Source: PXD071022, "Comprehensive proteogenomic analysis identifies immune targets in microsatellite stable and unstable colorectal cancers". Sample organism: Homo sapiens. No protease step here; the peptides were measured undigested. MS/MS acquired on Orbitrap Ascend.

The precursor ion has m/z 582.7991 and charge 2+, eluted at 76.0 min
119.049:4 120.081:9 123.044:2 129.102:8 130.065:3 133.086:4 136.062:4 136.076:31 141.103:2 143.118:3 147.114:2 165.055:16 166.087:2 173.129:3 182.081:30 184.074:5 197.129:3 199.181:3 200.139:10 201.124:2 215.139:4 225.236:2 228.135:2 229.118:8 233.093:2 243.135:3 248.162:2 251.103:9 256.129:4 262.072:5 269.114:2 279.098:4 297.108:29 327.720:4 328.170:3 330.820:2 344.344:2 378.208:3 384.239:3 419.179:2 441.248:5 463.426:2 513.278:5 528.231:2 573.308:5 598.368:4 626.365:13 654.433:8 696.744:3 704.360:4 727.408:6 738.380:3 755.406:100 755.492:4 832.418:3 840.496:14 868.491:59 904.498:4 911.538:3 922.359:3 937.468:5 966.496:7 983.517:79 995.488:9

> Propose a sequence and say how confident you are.
  NIREIEIDY - firm

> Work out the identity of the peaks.
Imm-Y at 136.076, y1 at 182.081, a2 at 200.139, internal ID-CO at 201.124, internal EI-CO at 215.139, b2 at 228.135, internal ID at 229.118, internal EI at 243.135, y2-H2O at 279.098, y2 at 297.108, b6²⁺ at 378.208, b3 at 384.239, b4 at 513.278, a5 at 598.368, b5 at 626.365, a6 at 727.408, b6-NH3 at 738.380, b6 at 755.406, a7 at 840.496, b7 at 868.491, y7 at 937.468, b8-NH3 at 966.496, b8 at 983.517

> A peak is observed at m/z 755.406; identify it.
The peak at m/z 755.406 is assigned to b6, which represents the first 6 residues (NIREIE), charge 1+.

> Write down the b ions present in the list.
b2, b3, b4, b5, b6, b7 and b8.

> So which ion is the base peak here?
Identity of m/z 755.406: b6 - the first 6 residues (NIREIE), charge 1+.

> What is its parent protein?
Cell cycle control protein 50A (TMEM30A, Q9NV96), residues 74 to 82.